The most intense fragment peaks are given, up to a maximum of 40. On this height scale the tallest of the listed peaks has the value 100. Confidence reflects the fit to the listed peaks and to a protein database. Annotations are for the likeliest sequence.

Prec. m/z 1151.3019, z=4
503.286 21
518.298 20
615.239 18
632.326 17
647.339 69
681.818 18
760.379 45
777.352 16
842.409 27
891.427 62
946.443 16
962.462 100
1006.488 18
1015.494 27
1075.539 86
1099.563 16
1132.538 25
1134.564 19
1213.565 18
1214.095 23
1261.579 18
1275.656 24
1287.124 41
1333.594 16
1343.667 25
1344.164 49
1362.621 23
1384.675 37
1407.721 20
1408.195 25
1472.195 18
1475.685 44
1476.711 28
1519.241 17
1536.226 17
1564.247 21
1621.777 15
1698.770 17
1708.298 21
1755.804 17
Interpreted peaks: y8+ = 962.462 | y9+ = 1075.539 | b5+ = 647.339 | y7+ = 891.427 | y22++ M+1 = 1344.164 | y6+ = 760.379 | b12+ = 1475.685 | y21++ = 1287.124 | b7-NH3+ = 842.409 | b17++ = 1015.494 | y22++ = 1343.667 | b9+ = 1132.538 | y11+ = 1275.656 | b11+ = 1362.621 | y26++ = 1564.247 | y4+ = 503.286 | b4+ = 518.298 | b17-H2O++ = 1006.488 | y20++ = 1213.565 | internal PDSWE = 615.239 | b10+ = 1261.579 | b11++ = 681.818 | b28-H2O++ = 1698.770 | b29-NH3++ = 1755.804 | y5+ = 632.326 | b8+ = 946.443
Proposed sequence: KEFLEPDSWETLGQQQLFTEEELKEYESIIAMQENELK
Confidence: strong, 90%
Modified residues: none
Formula: C205H313N47O71S
Error: -5.7 ppm
Explained intensity: 75%
Measured neutral mass: 4601.178 Da
Residues whose order the peaks leave open: K1-L4, P6-S8, G13-Q16, T19-E27, S28-I29, N35-K38

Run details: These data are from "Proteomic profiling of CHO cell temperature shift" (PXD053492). The sample was taken from Cricetulus griseus. Conditions of this sample: strain: CHO-K1 (monoclonal antibody producing); material: cells; medium: SFM-II; treatment: 37 °C (no shift). The protease here was trypsin. Measured on Orbitrap Eclipse (HCD).